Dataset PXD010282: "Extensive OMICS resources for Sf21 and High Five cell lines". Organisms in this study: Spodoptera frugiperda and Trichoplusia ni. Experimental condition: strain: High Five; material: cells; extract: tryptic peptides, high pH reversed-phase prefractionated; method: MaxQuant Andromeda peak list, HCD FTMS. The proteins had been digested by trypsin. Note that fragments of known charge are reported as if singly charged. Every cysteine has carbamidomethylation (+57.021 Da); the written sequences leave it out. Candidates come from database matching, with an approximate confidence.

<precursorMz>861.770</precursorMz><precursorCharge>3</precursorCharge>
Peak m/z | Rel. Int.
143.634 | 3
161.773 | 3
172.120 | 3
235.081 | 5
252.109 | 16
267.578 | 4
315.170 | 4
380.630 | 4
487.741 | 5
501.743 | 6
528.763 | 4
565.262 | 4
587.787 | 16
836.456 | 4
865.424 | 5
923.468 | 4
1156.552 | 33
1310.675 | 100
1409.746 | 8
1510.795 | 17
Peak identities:
1310.675	y(11)
1156.552	b(11)-H2O
1510.795	y(13)
252.109	b(2)
587.787	b(11)(2+)
1409.746	y(12)
501.743	b(9)(2+)
865.424	b(8)
235.081	b(2)-NH3
836.456	y(7)
Putative IDs: {"HNVAVTQDHATVPTFEQTGYVLR": "good"}
Calculated monoisotopic mass: 2582.2877 Da
Intensity explained: 85%
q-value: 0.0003
From protein: Nodal modulator 3 (LOC113501382, A0A7E5WC73)
Protein positions: 556-578
Neutral mass: 2582.288 Da